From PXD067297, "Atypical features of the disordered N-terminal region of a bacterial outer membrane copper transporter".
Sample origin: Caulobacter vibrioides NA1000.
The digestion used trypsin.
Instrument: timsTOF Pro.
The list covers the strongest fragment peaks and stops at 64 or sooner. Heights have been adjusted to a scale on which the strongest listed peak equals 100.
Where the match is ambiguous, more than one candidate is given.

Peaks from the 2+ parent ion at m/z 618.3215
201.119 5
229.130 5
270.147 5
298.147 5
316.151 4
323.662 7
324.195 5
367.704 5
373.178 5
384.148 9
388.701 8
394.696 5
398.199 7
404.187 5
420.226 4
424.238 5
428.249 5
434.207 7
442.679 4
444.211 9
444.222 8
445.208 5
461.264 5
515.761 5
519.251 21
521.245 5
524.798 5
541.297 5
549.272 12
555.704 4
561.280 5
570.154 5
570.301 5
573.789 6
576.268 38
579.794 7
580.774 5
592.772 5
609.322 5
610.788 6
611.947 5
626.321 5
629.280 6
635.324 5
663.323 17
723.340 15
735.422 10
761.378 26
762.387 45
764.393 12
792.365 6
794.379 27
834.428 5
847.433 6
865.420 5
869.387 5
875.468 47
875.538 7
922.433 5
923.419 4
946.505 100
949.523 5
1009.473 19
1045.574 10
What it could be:
#1 VNHPSQVLAVGD, 0.60
Measured neutral mass: 1234.628 Da
Peak identities: int SQVL at 428.249, a6 at 635.324, b6 at 663.323, b7 at 762.387, b8 at 875.468, b9 at 946.505, b10 at 1045.574